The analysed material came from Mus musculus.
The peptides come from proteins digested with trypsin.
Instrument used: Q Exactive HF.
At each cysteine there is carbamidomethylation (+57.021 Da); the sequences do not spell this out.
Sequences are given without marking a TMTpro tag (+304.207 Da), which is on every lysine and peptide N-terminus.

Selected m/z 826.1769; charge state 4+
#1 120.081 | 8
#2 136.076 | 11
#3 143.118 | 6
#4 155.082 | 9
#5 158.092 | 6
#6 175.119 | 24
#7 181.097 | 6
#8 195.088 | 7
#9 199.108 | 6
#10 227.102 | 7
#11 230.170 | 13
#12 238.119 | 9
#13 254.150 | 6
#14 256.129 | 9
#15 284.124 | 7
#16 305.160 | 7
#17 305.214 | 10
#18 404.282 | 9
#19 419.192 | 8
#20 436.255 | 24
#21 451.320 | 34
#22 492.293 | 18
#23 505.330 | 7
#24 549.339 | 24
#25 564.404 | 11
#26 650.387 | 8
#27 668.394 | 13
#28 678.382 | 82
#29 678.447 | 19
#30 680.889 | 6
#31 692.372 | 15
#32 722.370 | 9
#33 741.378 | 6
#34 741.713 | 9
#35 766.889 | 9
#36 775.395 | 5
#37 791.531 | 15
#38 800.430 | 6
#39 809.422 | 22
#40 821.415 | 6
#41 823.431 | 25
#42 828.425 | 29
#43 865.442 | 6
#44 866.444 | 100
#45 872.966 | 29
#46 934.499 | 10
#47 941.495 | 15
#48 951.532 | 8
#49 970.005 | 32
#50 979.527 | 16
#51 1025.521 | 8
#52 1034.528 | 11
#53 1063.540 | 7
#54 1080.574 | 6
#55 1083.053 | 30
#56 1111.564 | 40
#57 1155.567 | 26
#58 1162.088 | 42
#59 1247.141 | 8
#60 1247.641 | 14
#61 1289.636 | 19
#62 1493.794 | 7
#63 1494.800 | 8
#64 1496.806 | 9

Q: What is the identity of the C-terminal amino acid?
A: Arginine (R)

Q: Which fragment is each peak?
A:
y1 +R	175.119
y4 +AVF	492.293
y6 +AE	692.372
y7 +E	821.415
y8 +L	934.499
y9 +E	1063.540
y11 +PE	1289.636
y13²⁺ +SR	766.889
y14²⁺ +L	823.431
y15²⁺ +V	872.966
y16²⁺ +H	941.495
y17²⁺ +G	970.005
y18²⁺ +E	1034.528
y19²⁺ +P	1083.053
y19³⁺	722.370
y20²⁺ +G	1111.564
y20³⁺	741.378
y21²⁺ +T	1162.088
y23²⁺ +GI	1247.141
b1 +M	436.255
b2 +L	549.339
b3 +E	678.382
b4 +M	809.422
b5 +G	866.444
b6 +I	979.527
b7 +T	1080.574
y1-NH3	158.092
y2-NH3	305.160
y18-H2O²⁺	1025.521
a3	650.387
a6	951.532
internal-GP	155.082
internal-GH	195.088
internal-PE-CO	199.108
internal-PE	227.102
internal-TGP-H2O	238.119
internal-TGP	256.129
internal-GPE	284.124
imm F	120.081
cleaved tag	305.214
y20³⁺ 13C	741.713
y23²⁺ 13C	1247.641

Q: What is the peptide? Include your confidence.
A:
#1 MLEMGITGPEGHVLSRPEELEAEAVFR, 0.99

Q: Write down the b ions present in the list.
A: b1, b2, b3, b4, b5, b6 and b7.

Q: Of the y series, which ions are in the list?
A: y1, y4, y6, y7, y8, y9, y11, y13, y14, y15, y16, y17, y18, y19, y20, y21 and y23.

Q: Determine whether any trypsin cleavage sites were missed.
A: Zero.